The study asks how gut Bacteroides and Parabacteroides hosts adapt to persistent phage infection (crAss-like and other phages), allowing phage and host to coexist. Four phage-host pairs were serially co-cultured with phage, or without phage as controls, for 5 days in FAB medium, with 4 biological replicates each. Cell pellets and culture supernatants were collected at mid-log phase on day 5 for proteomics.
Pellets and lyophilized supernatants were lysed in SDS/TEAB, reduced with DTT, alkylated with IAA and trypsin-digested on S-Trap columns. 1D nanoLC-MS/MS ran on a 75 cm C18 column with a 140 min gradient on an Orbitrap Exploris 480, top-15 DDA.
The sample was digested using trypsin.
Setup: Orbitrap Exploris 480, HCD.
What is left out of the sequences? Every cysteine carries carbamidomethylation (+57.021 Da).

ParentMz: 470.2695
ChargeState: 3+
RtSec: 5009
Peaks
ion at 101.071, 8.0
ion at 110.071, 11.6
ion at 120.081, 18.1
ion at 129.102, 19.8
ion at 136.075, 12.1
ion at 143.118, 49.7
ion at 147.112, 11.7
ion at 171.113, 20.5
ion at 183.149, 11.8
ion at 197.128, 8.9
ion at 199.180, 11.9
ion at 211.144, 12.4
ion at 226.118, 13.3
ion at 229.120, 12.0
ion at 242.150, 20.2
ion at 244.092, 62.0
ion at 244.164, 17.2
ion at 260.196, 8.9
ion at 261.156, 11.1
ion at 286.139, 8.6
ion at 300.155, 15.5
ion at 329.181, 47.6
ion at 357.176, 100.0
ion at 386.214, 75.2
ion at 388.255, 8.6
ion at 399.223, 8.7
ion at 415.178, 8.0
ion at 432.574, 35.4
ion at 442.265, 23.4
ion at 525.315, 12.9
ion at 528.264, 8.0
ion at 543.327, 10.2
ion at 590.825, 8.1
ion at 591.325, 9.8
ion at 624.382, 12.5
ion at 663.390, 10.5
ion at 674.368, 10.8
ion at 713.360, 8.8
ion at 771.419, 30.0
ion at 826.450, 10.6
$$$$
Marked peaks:
m/z 432.574: y12+++
m/z 129.102: y1-H2O+
m/z 120.081: imm F
m/z 525.315: y5+
m/z 624.382: y6+
m/z 211.144: b2+
m/z 183.149: a2+
m/z 147.112: y1+
m/z 110.071: imm H
m/z 591.325: y11-NH3++
m/z 388.255: y4+
m/z 590.825: y11-H2O++
m/z 101.071: imm Q
Assignment: LPQFDAIVHLAGK
Certainty: 0.90
Chemical formula: C66H105N17O17; Monoisotopic mass: 1407.7874 Da; Bonds covered: 6 of 12; Measured neutral mass: 1407.787 Da